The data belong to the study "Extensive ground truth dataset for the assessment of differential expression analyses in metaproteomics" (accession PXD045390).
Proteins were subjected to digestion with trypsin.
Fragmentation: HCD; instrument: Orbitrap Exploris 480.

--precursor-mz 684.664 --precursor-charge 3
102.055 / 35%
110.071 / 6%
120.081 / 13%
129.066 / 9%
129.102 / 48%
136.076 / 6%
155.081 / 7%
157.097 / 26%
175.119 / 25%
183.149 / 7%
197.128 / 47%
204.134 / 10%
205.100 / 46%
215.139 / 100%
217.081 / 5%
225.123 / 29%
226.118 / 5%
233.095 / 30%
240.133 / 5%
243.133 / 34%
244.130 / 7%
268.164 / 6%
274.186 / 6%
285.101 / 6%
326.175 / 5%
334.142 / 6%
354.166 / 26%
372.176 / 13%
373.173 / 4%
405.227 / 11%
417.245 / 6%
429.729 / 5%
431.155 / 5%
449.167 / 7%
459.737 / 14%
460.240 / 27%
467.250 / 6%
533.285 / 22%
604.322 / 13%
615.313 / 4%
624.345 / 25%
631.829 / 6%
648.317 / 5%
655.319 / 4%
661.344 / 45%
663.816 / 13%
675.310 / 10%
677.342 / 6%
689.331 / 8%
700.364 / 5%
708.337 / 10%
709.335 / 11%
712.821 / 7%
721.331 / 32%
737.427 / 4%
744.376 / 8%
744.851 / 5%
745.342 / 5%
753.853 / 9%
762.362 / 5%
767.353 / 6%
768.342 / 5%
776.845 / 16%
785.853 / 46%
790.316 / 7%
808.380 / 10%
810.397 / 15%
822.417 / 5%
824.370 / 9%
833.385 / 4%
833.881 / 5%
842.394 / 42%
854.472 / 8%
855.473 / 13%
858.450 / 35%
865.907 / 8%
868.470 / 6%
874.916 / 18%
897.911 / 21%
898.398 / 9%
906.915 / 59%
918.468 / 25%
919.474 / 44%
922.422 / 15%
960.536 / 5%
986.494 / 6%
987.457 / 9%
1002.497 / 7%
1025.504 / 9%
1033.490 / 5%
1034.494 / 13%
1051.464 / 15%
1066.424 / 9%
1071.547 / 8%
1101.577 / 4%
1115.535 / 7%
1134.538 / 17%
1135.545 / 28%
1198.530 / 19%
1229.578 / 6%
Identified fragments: 102.06: imm E, 110.07: imm H, 120.08: imm F, 129.10: y1-H2O, 136.08: imm Y, 204.13: y2, 285.10: b2, 429.73: y8++, 631.83: y11++, 648.32: y6, 744.38: y7-NH3, 790.32: b6, 858.45: y8, 1066.42: b8
Peptide: M[Oxidation]HNYLDFEKPISDLEGK
Chance of being right: 90%
Chemical formula: C91H138N22O30S; Measured neutral mass: 2050.970 Da
Probable co-eluting peptide: EIELEDKFENM[Oxidation]GAQMVR (3+), giving 175.12: y1, 243.13: b2, 274.19: y2, 372.18: b3, 405.23: y3, 533.29: y4, 604.32: y5, 661.34: y6, 808.38: y7, 922.42: y8, 1051.46: y9, 1198.53: y10